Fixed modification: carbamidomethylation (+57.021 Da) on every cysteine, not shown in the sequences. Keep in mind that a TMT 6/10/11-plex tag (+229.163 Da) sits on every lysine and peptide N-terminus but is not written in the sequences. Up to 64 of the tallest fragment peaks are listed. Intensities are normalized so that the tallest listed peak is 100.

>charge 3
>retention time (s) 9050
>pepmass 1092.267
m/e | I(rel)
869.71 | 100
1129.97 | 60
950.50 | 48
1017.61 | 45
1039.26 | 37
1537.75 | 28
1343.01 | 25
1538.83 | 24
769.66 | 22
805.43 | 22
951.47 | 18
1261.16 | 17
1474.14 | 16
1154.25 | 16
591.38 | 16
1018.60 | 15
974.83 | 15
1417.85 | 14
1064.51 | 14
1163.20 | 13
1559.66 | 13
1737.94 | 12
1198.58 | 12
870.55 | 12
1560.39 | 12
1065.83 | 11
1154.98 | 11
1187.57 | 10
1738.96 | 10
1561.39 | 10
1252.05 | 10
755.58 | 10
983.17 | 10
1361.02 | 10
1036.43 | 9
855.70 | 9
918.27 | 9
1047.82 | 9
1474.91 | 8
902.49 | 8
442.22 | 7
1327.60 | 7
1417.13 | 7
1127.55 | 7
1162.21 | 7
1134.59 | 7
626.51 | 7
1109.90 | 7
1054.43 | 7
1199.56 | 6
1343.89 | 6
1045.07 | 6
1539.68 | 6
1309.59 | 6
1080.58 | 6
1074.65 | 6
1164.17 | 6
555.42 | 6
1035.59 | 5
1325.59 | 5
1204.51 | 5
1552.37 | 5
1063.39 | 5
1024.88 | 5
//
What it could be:
1. VILAEFDYKAEPLETFPFDQSK (confidence 0.99)
Modified residues: only the fixed ones | Formula: C146[13C]12H239N28[15N]3O43 | Calculated monoisotopic mass: 3273.7782 Da | Explained intensity: 70% | Bond coverage: 14 of 21 | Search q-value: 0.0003 | Measured neutral mass: 3273.779 Da | Residues whose order the peaks leave open: Y8-A10, T15-F16, P17-D19, Q20-K22
Marked peaks: b11++ or y13++ = 869.71, y15++ = 1129.97, y6 = 950.50, b7 = 1017.61, b14++ = 1039.26, y11 = 1537.75, b19++ = 1343.01, y11 isotope = 1538.83, y11++ or b9++ = 769.66, b10++ = 805.43, y6 isotope = 951.47, y21++ = 1474.14, b16-H2O++ = 1154.25, y3 = 591.38, b7 isotope = 1018.60, b13++ = 974.83, b16++ = 1163.20, b11 or y13 = 1737.94, y8 = 1198.58, y16++ = 1187.57, b5 = 755.58, y21+++ = 983.17, y19++ = 1361.02, b12++ = 918.27, b6 = 902.49, b2 = 442.22, y9 = 1327.60, y20++ = 1417.13, b4 = 626.51, y8 isotope = 1199.56, y9-H2O = 1309.59, b3 = 555.42

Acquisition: The sample was sourced from Homo sapiens. Sample conditions: fraction: 18. The proteins had been digested by trypsin. MS2 spectra: CID, acquired on Orbitrap Fusion Lumos. Fragments were measured at unit resolution, so match them within 0.5 m/z.